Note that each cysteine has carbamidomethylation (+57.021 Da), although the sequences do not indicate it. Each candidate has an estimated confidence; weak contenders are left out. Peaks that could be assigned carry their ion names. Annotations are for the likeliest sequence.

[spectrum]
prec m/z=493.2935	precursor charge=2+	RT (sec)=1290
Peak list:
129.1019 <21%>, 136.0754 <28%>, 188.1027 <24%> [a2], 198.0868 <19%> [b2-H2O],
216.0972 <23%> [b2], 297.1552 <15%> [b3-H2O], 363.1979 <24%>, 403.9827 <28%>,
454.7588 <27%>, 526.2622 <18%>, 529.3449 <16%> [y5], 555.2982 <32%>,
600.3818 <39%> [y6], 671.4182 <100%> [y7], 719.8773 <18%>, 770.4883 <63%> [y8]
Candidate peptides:
1. NTVAAGLLAR | probable
Modifications: none; Share of listed intensity explained: 60%; Cleavages seen: 4 of 9; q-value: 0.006

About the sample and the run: Conditions of this sample: material: biological traces on historical clothing; extract: SDS-PAGE single band, trypsin digest. Enzyme used for proteolysis: trypsin. Source instrument: Orbitrap Astral.